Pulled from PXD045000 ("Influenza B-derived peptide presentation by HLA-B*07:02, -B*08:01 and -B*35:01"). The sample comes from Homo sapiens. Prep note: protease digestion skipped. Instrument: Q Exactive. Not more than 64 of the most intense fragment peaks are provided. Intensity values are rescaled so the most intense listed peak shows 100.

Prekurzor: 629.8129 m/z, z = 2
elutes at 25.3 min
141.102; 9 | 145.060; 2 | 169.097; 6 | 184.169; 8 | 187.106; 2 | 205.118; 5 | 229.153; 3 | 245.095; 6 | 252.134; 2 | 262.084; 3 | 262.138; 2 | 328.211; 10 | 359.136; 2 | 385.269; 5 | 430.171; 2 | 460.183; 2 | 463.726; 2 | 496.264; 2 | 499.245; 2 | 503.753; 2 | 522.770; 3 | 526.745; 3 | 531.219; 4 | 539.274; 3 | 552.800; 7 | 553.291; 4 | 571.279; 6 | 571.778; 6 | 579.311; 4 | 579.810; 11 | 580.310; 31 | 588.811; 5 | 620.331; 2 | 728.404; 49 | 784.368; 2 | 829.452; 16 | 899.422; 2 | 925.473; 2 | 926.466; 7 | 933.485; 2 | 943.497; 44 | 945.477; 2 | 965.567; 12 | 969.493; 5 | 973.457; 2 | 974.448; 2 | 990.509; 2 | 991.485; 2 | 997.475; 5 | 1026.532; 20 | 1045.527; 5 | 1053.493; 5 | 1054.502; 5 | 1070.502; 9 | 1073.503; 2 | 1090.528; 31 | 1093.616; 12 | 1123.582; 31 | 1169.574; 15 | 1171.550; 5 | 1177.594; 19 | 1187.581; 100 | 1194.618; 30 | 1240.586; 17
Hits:
* APM[+15.9949]NTPRGGVGSV, probability 99%
Mass error: -1.8 ppm
Explained intensity: 64%
From protein: Kelch-like protein 8 (KLHL8, Q9P2G9)
Order not shown by the fragments: P6-R7, G8-V10
Identified fragments: {"a2": 141.102, "GS internal": 145.060, "b2": 169.097, "y2-18": 187.106, "y2": 205.118, "PM[+15.9949] internal": 245.095, "b3-64": 252.134, "M[+15.9949]N internal": 262.084, "y3": 262.138, "PM[+15.9949]N internal": 359.136, "b4": 430.171, "PM[+15.9949]NT internal": 460.183, "b10^2": 499.245, "b5": 531.219, "b12^2": 571.279, "b12^2+i": 571.778, "y8": 728.404, "b7": 784.368, "y9": 829.452, "y10-18": 925.473, "y10-17": 926.466, "b10-64": 933.485, "y10": 943.497, "a10": 969.493, "b11-64": 990.509, "b10": 997.475, "y11-64": 1026.532, "b11": 1054.502, "y11-17": 1073.503, "y11": 1090.528, "y12-64": 1123.582, "y12-18": 1169.574, "y12": 1187.581}